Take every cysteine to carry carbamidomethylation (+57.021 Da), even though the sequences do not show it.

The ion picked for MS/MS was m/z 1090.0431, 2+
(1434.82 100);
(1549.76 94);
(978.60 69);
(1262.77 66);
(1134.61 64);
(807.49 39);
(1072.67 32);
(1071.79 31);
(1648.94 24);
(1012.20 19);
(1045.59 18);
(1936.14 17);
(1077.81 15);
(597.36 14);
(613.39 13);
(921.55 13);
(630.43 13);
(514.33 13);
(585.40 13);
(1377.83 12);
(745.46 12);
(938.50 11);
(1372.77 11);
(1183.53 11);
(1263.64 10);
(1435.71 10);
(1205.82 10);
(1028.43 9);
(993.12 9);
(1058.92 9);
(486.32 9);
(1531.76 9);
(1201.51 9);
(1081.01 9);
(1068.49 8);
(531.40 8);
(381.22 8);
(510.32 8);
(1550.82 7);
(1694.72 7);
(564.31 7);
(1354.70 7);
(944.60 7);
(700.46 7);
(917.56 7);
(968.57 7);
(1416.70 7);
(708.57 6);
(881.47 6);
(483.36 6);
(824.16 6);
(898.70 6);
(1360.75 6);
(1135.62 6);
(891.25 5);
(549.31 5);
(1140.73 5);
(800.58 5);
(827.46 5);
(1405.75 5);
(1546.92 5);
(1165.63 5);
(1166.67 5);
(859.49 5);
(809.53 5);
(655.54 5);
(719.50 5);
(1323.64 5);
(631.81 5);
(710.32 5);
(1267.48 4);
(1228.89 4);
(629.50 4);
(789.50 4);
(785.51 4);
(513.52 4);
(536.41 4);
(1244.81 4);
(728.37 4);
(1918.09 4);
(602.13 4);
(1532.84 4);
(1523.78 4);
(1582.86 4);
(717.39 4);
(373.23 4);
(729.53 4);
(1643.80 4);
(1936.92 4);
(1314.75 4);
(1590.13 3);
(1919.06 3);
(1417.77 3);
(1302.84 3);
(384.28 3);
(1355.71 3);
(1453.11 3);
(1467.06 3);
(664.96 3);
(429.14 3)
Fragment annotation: y3 +HPK (381.22); y4 +E (510.32); y5 +S (597.36); y7 +PL (807.49); y8 +N (921.55); y9 +G (978.60); y10 +V (1077.81); y11 +G (1134.61); y12 +A (1205.82); y13 +G (1262.77); y14 +D (1377.83); y15 +G (1434.82); y16 +N(+0.98) (1549.76); y17 +V (1648.94); y19++ +NL (938.50); y20++ +F (1012.20); b5 (531.40); b6 +V (630.43); b7 +N(+0.98) (745.46); b9 +GD (917.56); b11 +GA (1045.59); b15 (1372.77); b17 +PL (1582.86); b20 +SEH (1936.14); y7-H2O (789.50); y13-H2O (1244.81); y14-NH3 (1360.75); y15-H2O (1416.70); y16-H2O (1531.76); b5-H2O (513.52); b5-NH3 (514.33); b6-NH3 (613.39); b7-NH3 (728.37); b8-NH3 (785.51); b15-H2O (1354.70); b20-H2O (1918.09); a7 (717.39); prec-H2O++ (1081.01); y11 isotope (1135.62); y13 isotope (1263.64); y15 isotope (1435.71); y16 isotope (1550.82)
Peptide call: GVFNLVN(+0.98)GDGAGVGNPLSEHPK
How sure: almost certain, 99%
Modified residues: deamidation on N7; Precursor mass error: +0.5 ppm; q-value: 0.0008; Measured neutral mass: 2178.072 Da; Stretches of unproven order: G1-V2, N4-L5, P16-L17, P21-K22

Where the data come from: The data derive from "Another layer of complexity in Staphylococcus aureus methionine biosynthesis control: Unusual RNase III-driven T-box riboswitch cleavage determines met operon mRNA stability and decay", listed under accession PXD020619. The analysed material came from Staphylococcus aureus subsp. aureus str. Newman. Experimental condition: strain: Newman; material: cells; medium: chemically defined medium without methionine; treatment: methionine addition after methionine deprivation; dose: 10 mM methionine. Digestion enzyme: trypsin. Low-resolution MS/MS; allow 0.5 m/z on fragment masses.